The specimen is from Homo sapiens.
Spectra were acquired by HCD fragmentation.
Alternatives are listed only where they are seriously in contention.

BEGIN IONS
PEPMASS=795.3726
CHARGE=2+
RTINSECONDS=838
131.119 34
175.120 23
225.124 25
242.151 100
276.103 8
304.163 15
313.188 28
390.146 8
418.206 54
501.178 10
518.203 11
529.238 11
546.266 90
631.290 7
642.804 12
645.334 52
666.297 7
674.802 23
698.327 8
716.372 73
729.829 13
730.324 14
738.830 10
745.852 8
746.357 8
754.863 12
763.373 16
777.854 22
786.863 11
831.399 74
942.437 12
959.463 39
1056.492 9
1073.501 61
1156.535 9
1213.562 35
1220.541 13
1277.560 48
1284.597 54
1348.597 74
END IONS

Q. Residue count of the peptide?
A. It has 14 residues.

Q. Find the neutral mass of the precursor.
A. From (m/z − 1.00728) × 2 we get 1588.731 Da.

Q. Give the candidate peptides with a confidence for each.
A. LQAGM(ox)NQDAVQNER
Confidence in the match: 99%

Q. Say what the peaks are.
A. 175.120 y1 | 225.124 b2-NH3 | 242.151 b2 | 276.103 internal AGM(ox) | 304.163 y2 | 313.188 b3 | 390.146 internal M(ox)NQ | 418.206 y3 | 529.238 y4-NH3 | 546.266 y4 | 631.290 b6 | 642.804 y12-CH4SO^2 | 645.334 y5 | 674.802 y12^2 | 716.372 y6 | 729.829 y13-H2O^2 | 730.324 y13-NH3^2 | 738.830 y13^2 | 763.373 prec-CH4SO^2 | 786.863 prec-NH3^2 | 831.399 y7 | 942.437 y8-NH3 | 959.463 y8 | 1073.501 y9 | 1156.535 y10-CH4SO | 1213.562 y11-CH4SO | 1220.541 y10 | 1277.560 y11 | 1284.597 y12-CH4SO | 1348.597 y12

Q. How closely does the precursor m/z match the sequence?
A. We calculate m/z 795.3705, so the error is +2.7 ppm.

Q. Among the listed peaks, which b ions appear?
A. b2, b3 and b6.

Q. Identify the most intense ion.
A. m/z 242.151 is labelled b2, which refers to the first 2 residues (LQ), charge 1+.